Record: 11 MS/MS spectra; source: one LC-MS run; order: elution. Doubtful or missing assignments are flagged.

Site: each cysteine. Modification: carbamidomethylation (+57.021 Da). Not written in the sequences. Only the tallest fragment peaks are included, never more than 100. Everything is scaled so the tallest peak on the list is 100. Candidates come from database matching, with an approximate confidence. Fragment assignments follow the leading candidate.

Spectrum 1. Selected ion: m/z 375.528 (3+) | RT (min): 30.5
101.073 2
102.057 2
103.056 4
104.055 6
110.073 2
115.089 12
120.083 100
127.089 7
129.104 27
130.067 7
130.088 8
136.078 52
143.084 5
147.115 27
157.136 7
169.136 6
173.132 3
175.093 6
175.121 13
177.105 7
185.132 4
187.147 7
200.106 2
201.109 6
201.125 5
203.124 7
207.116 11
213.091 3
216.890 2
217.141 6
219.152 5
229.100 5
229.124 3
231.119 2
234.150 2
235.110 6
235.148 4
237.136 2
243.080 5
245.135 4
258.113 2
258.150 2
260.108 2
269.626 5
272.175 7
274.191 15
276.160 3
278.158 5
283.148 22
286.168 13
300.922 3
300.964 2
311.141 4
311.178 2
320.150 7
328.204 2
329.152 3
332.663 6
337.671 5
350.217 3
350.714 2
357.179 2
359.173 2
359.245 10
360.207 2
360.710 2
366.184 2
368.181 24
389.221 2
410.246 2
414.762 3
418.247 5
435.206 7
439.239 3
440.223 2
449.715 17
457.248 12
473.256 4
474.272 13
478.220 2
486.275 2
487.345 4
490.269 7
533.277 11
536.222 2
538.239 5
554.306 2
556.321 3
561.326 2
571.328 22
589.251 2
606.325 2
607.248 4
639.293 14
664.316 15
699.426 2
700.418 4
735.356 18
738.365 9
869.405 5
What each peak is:
* 175.121 = y1 +R
* 538.239 = y4 +HD(-h2o)E
* 269.626 = y4^2+
* 639.293 = y5 +T
* 320.150 = y5^2+
* 738.365 = y6 +V
* 869.405 = y7 +M
* 435.206 = y7^2+
* 143.084 = b2 +AA
* 311.141 = y5-H2O^2+
* 115.089 = a2
* 102.057 = immonium E
* 104.055 = immonium M
* 110.073 = immonium H
Match: AAIMVTHD(-h2o)ER
How sure: 25%
Other candidates: AAIMVTHDE(-h2o)R - 15%; something unlisted - 60%
These differ only in where the modification sits.

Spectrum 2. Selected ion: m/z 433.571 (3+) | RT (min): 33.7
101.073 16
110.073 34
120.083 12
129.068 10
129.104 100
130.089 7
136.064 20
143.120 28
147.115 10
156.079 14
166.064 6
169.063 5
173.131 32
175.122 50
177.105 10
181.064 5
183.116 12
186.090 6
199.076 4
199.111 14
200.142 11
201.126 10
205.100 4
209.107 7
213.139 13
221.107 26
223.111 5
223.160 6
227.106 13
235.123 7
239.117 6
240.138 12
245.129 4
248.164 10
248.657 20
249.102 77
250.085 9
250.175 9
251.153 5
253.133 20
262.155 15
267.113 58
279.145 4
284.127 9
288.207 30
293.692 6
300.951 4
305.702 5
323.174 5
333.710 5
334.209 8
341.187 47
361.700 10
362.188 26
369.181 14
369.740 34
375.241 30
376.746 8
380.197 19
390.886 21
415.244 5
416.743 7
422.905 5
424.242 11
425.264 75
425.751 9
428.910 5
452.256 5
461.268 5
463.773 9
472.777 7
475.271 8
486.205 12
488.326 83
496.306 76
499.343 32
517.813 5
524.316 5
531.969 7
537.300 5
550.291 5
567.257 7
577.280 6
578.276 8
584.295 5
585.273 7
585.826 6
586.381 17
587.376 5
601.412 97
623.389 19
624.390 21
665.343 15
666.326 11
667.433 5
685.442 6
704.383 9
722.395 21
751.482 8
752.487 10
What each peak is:
* 175.122 = y1 +R
* 499.343 = y4 +PVK
* 250.175 = y4^2+
* 586.381 = y5 +S
* 293.692 = y5^2+
* 685.442 = y6 +V
* 472.777 = y8^2+ +GW(ox)
* 537.300 = y9^2+ +E
* 585.826 = y10^2+ +P
* 390.886 = y10^3+
* 129.068 = b2 +GA
* 667.433 = y6-H2O
* 463.773 = y8-H2O^2+
* 101.073 = a2
Match: GAPEGW(ox)VSPVKR
How sure: 40%
Other candidates: something unlisted - 60%

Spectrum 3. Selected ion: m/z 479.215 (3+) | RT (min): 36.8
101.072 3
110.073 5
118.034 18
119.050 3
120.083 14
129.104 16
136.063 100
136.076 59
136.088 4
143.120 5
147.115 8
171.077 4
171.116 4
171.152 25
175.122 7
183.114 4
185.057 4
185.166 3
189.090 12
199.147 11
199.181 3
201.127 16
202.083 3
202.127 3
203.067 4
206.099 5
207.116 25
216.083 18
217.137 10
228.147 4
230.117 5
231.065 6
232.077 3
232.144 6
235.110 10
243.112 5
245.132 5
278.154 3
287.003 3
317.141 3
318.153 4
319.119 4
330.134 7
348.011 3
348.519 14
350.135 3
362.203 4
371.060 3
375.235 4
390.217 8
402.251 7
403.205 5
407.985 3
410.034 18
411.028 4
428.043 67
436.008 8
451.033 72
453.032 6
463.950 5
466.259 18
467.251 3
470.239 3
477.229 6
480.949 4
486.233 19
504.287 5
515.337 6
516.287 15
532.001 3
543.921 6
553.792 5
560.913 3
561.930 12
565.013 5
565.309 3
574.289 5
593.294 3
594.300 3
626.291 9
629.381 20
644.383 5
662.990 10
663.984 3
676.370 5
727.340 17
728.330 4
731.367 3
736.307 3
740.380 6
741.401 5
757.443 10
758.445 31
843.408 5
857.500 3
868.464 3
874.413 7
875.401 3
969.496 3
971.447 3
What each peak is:
* 175.122 = y1 +R
* 232.144 = y2 +G
* 466.259 = y4 +PH
* 626.291 = y5 +C
* 727.340 = y6 +T
* 874.413 = y7 +F
* 971.447 = y8 +P
* 486.233 = y8^2+
* 235.110 = b2 +YA
* 350.135 = b3 +D
* 477.229 = y8-H2O^2+
* 207.116 = a2
* 110.073 = immonium H
* 120.083 = immonium F
* 136.076 = immonium Y
Match: YADDPFTCPHGR
How sure: 95%
Molecular formula: C62H86N18O20S | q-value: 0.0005 | Source protein: DNA mismatch repair protein MutL (mutL, A0A2X0S420) | Residues the ladder does not order: Y1-A2, P9-H10

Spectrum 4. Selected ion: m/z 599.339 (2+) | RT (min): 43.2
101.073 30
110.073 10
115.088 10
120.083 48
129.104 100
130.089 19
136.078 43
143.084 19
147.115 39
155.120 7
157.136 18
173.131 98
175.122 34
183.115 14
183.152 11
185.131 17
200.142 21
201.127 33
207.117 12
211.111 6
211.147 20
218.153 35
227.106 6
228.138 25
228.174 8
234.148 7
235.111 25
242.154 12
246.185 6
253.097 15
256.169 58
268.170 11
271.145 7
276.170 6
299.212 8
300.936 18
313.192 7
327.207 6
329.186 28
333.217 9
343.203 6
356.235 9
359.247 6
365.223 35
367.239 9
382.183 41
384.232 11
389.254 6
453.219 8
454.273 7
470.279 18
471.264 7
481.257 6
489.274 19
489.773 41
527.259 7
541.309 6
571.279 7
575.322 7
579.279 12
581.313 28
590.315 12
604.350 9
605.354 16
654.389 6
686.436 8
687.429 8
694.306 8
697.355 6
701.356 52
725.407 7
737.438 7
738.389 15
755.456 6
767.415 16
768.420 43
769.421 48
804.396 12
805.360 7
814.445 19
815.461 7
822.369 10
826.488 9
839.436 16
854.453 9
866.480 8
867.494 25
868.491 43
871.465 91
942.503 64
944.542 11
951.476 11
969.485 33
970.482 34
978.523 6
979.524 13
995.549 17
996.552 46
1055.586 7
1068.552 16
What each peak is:
* 147.115 = y1 +K
* 246.185 = y2 +V
* 489.274 = y4 +DQ
* 701.356 = y6 +T(-h2o)E
* 814.445 = y7 +L
* 871.465 = y8 +G
* 942.503 = y9 +A
* 1055.586 = y10 +L
* 143.084 = b2 +AA
* 256.169 = b3 +L
* 327.207 = b4 +A
* 384.232 = b5 +G
* 129.104 = y1-H2O
* 130.089 = y1-NH3
* 356.235 = y3-H2O
* 471.264 = y4-H2O
* 115.088 = a2
* 228.174 = a3
* 299.212 = a4
* 242.154 = internal LAG
* 313.192 = internal ALAG
* 101.073 = immonium Q
Match: AALAGLT(-h2o)EDQVK
How sure: 50%
Other candidates: AALAGLTE(-h2o)DQVK - 30%; AALAGLTED(-h2o)QVK - 10%
These differ only in where the modification sits.
Source protein: Triosephosphate isomerase (tpiA, A0A1D2K0X9)

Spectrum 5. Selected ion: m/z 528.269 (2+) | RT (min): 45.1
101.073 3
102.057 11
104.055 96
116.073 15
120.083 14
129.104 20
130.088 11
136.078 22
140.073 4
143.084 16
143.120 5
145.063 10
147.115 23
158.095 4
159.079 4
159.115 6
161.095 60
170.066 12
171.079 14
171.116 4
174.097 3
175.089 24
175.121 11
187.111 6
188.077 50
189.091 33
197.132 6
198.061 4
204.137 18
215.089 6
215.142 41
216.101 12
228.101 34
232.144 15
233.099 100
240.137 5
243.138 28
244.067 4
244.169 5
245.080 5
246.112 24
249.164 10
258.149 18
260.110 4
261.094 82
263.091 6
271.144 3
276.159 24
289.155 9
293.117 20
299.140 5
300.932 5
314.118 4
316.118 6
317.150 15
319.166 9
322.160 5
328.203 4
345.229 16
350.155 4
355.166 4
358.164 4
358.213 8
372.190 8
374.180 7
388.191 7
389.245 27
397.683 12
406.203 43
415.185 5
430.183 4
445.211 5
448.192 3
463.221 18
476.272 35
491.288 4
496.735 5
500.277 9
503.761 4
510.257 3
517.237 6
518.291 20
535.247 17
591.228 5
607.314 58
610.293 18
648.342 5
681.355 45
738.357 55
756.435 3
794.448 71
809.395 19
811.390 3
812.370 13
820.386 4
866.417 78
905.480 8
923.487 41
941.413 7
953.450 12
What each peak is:
* 147.115 = y1 +K
* 276.159 = y2 +E
* 389.245 = y3 +I
* 518.291 = y4 +E
* 681.355 = y5 +Y
* 794.448 = y6 +L
* 923.487 = y7 +E
* 261.094 = b2 +ME
* 374.180 = b3 +L
* 129.104 = y1-H2O
* 130.088 = y1-NH3
* 258.149 = y2-H2O
* 500.277 = y4-H2O
* 905.480 = y7-H2O
* 233.099 = a2
* 388.191 = internal ELY-H2O
* 406.203 = internal ELY
* 535.247 = internal ELYE
* 102.057 = immonium E
* 104.055 = immonium M
* 136.078 = immonium Y
Match: MELYEIEK as its M+1 isotope
How sure: 99%
Molecular formula: C47H75N9O16S | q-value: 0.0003 | Source protein: Probable nicotinate-nucleotide adenylyltransferase (nadD, A0A1D2LBH4) | Residues the ladder does not order: none

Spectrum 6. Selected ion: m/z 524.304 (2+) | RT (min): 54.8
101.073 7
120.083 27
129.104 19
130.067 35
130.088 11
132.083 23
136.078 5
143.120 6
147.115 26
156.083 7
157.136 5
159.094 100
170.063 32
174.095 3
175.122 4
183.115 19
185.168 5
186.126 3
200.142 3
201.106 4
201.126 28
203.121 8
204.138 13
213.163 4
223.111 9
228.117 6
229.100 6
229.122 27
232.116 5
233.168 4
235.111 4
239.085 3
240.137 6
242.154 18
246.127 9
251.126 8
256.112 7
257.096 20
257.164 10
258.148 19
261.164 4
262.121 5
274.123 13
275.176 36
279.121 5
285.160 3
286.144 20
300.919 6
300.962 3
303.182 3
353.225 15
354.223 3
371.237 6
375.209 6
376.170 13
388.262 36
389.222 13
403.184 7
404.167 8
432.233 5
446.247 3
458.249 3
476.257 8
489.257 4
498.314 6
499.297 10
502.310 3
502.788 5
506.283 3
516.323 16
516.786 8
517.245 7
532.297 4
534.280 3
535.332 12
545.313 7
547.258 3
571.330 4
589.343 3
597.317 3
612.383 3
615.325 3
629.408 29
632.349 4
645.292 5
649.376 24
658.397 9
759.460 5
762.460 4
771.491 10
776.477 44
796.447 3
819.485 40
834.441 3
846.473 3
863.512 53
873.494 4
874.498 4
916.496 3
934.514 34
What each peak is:
* 147.115 = y1 +K
* 204.138 = y2 +G
* 275.176 = y3 +A
* 388.262 = y4 +L
* 535.332 = y5 +F
* 649.376 = y6 +N
* 762.460 = y7 +L
* 819.485 = y8 +G
* 934.514 = y9 +D
* 229.122 = b2 +LD
* 286.144 = b3 +G
* 129.104 = y1-H2O
* 130.088 = y1-NH3
* 186.126 = y2-H2O
* 257.164 = y3-H2O
* 371.237 = y4-NH3
* 632.349 = y6-NH3
* 916.496 = y9-H2O
* 201.126 = a2
* 258.148 = a3
* 242.154 = internal LAG
* 285.160 = internal GLN
* 375.209 = internal LNF
* 389.222 = internal FLAG
* 432.233 = internal GLNF
* 446.247 = internal NFLA
* 120.083 = immonium F
Match: LDGLNFLAGK
How sure: 99%
Molecular formula: C48H78N12O14 | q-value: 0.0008 | Source protein: Glucose-6-phosphate isomerase (pgi, A0A1D2LA04) | Residues the ladder does not order: none

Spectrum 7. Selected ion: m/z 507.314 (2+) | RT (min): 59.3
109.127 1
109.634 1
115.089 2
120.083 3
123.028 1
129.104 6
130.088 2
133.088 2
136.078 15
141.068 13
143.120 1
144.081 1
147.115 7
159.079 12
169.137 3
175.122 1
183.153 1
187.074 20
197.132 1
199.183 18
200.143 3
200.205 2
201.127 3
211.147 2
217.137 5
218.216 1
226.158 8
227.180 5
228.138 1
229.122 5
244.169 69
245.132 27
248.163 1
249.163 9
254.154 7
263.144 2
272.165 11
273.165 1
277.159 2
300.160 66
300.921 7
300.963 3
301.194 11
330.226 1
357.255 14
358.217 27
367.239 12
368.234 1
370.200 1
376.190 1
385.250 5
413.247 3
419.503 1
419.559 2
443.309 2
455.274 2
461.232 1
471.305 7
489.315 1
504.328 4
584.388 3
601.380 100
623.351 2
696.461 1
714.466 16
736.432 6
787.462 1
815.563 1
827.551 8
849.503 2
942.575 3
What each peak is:
* 147.115 = y1 +K
* 244.169 = y2 +P
* 357.255 = y3 +L
* 504.328 = y4 +F
* 601.380 = y5 +P
* 301.194 = y5^2+
* 714.466 = y6 +I
* 827.551 = y7 +L
* 942.575 = y8 +D
* 187.074 = b2 +AD
* 300.160 = b3 +L
* 413.247 = b4 +I
* 129.104 = y1-H2O
* 130.088 = y1-NH3
* 226.158 = y2-H2O
* 849.503 = b8-H2O
* 159.079 = a2
* 272.165 = a3
* 385.250 = a4
* 183.153 = internal IP-CO
* 199.183 = internal LI-CO
* 201.127 = internal DL-CO
* 211.147 = internal IP
* 217.137 = internal PF-CO
* 227.180 = internal LI
* 229.122 = internal DL
* 245.132 = internal PF
* 358.217 = internal IPF
* 455.274 = internal PFLP
* 471.305 = internal LIPF
* 120.083 = immonium F
Match: ADLIPFLPK
How sure: 99%
Molecular formula: C50H80N10O12 | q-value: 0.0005 | Source protein: Probable glycine dehydrogenase (decarboxylating) subunit 2 (gcvPB, A0A2X0QD22) | Residues the ladder does not order: none

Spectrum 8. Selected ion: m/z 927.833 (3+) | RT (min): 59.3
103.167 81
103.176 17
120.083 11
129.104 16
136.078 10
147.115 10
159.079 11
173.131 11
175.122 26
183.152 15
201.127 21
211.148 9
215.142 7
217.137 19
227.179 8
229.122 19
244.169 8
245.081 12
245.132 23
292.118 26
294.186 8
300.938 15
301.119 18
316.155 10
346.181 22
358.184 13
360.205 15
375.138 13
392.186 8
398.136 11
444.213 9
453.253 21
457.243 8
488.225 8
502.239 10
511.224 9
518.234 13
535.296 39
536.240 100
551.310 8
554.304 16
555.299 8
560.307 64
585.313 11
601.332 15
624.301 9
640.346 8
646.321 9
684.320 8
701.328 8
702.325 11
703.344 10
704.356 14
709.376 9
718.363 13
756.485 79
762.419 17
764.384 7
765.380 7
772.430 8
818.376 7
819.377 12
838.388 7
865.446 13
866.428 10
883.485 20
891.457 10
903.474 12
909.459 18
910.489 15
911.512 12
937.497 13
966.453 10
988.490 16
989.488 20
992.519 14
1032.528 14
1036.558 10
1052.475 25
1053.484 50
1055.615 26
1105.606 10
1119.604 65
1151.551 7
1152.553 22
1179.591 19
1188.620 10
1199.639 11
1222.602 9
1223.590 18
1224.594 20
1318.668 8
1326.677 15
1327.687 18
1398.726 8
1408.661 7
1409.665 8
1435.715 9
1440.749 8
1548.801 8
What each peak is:
* 147.115 = y1 +K
* 294.186 = y2 +F
* 535.296 = y5 +PGS
* 762.419 = y7 +VQ
* 909.459 = y8 +M(ox)
* 1119.604 = y10 +PL
* 560.307 = y10^2+
* 201.127 = b2 +IS
* 316.155 = b3 +D
* 444.213 = b4 +Q
* 1435.715 = b12
* 718.363 = b12^2+
* 1548.801 = b13 +L
* 129.104 = y1-H2O
* 891.457 = y8-H2O
* 640.346 = b6-H2O
* 173.131 = a2
* 120.083 = immonium F
* 136.078 = immonium Y
Match: ISDQLTLEKYDELIPLM(ox)VQPGSFK as its M+1 isotope
How sure: 90%
Molecular formula: C126H202N28O40S | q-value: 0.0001 | Source protein: Uncharacterized protein (CNY62_00430, A0A1D2L5Z1) | Residues the ladder does not order: I1-S2, L5-E12, P15-L16, V18-Q19, P20-S22

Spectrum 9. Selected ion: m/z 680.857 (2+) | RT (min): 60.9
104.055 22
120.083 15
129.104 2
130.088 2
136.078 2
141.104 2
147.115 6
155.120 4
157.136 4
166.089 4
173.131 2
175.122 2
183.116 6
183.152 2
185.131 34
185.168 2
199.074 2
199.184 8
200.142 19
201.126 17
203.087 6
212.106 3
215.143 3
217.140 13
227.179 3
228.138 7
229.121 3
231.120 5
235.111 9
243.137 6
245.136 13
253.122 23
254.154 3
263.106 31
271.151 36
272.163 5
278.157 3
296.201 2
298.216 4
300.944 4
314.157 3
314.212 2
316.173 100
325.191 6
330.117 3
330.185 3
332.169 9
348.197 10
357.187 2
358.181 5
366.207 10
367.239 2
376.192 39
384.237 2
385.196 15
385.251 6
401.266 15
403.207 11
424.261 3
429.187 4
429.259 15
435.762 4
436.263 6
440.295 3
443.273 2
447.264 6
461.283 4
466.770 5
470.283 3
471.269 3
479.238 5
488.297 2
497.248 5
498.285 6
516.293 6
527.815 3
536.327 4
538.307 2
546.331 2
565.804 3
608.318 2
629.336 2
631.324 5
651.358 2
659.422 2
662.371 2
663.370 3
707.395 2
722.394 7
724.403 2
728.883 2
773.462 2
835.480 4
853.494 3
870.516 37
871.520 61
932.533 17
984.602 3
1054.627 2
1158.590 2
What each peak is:
* 175.122 = y1 +R
* 536.327 = y4 +FLT
* 651.358 = y5 +D
* 722.394 = y6 +A
* 835.480 = y7 +I
* 932.533 = y8 +P
* 466.770 = y8^2+
* 565.804 = y10^2+ +TD(-h2o)
* 631.324 = y11^2+ +M
* 231.120 = b2 +VM
* 332.169 = b3 +T
* 429.187 = b4 +D(-h2o)
* 314.157 = b3-H2O
* 104.055 = immonium M
* 120.083 = immonium F
Match: VMTD(-h2o)PIADFLTR
How sure: 40%
Other candidates: something unlisted - 60%

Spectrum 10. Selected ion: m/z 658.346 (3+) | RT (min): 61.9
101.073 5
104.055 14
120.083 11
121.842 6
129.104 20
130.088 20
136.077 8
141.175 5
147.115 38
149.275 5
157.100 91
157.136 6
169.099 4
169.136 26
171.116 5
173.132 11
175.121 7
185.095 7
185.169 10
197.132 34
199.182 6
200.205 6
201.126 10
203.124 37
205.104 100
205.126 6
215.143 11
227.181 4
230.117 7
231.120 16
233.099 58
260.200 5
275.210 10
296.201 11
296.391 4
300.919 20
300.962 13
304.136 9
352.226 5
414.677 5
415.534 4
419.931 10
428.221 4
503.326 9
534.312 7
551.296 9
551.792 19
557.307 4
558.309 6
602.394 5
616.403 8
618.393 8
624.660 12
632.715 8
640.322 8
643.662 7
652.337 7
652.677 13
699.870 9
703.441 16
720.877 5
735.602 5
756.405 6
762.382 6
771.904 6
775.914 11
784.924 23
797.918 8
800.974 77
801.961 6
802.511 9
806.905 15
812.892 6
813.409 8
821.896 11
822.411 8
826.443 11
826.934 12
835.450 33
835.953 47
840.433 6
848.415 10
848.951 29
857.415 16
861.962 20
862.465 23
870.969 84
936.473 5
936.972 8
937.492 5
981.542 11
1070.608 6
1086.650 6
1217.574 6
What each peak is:
* 147.115 = y1 +K
* 260.200 = y2 +I
* 618.393 = y6
* 699.870 = y14^2+
* 756.405 = y15^2+ +I
* 784.924 = y16^2+ +G
* 835.450 = y17^2+ +T
* 870.969 = y18^2+ +A
* 624.660 = y19^3+ +M
* 233.099 = b2 +TM
* 304.136 = b3 +A
* 129.104 = y1-H2O
* 130.088 = y1-NH3
* 201.126 = y4-NH3^2+
* 775.914 = y16-H2O^2+
* 826.443 = y17-H2O^2+
* 826.934 = y17-NH3^2+
* 861.962 = y18-H2O^2+
* 205.104 = a2
* 652.337 = precursor-H2O^3+
* 652.677 = precursor-NH3^3+
* 230.117 = internal ATG
* 104.055 = immonium M
* 835.953 = y17^2+ M+1
* 862.465 = y18-H2O^2+ M+1
Match: TMATGIAGLSVTVDSLSAIK with a calcium ion in place of two protons (+37.947 Da) (unlocalised)
How sure: 40%
Other candidates: something unlisted - 60%

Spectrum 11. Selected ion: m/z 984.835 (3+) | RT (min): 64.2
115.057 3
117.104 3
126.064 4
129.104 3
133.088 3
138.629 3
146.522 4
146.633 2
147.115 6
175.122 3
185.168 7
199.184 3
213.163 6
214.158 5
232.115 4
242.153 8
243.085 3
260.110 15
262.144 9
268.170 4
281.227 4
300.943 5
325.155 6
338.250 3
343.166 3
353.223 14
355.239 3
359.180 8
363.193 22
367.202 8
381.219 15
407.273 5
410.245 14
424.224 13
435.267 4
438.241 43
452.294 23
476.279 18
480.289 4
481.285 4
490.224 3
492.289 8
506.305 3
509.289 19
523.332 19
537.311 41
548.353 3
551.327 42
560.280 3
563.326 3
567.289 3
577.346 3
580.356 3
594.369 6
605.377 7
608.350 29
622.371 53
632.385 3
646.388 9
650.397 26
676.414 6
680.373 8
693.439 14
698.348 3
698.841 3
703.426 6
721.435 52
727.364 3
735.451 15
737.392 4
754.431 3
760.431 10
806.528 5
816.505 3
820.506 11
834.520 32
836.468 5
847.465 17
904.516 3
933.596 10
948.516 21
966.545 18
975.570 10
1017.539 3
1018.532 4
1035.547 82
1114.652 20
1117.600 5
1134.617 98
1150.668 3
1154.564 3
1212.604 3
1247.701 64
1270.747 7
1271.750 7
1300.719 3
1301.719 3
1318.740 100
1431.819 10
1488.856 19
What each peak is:
* 147.115 = y1 +K
* 407.273 = y3 +FL
* 966.545 = y8
* 1150.668 = y10 +AI
* 260.110 = b2 +VC
* 359.180 = b3 +V
* 490.224 = b4 +M
* 129.104 = y1-H2O
* 232.115 = a2
Match: VCVMVNSLMHNQQMEAIPDYLAFLK as its M+1 isotope
How sure: 25%
Other candidates: something unlisted - 75%

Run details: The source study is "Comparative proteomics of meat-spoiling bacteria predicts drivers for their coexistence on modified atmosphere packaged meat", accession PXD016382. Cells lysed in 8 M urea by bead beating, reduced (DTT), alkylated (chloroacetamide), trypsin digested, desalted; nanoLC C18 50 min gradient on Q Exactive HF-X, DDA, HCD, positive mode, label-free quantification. Proteolysis: trypsin. Spectra were acquired by HCD fragmentation; the instrument was Q Exactive HF-X.